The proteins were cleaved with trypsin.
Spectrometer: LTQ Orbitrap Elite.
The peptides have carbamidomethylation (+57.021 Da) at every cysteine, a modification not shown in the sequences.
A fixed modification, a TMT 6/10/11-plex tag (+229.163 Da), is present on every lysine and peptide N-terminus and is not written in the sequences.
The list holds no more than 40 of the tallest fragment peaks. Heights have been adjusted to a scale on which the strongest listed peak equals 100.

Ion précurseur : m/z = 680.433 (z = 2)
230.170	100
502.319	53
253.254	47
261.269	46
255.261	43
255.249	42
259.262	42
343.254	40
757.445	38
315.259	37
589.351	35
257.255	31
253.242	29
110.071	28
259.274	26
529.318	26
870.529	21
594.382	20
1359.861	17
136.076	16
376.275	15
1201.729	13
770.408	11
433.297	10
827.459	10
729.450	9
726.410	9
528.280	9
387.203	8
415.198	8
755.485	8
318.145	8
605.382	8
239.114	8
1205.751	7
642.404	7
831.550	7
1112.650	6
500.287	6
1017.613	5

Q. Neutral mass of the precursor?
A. The value is 1358.851 Da, the product of (m/z − 1.00728) and 2.

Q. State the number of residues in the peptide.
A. 8 residues long.

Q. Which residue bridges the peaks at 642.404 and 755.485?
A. A residue mass of 113.084, that of leucine or isoleucine (L/I), matches the observed gap of 113.081.

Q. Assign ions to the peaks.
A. tag ion 230.170, a1 315.259, b1 343.254, y1 376.275, b3 529.318, y3 605.382, b4 642.404, b5 755.485, y5 831.550, y7 1017.613, parent 1359.861

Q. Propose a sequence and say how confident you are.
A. IADILTQK
Match probability: 99%
Also possible: none close

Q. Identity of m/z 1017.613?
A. The m/z 1017.613 peak is y7, meaning the last 7 residues (ADILTQK), charge 1+.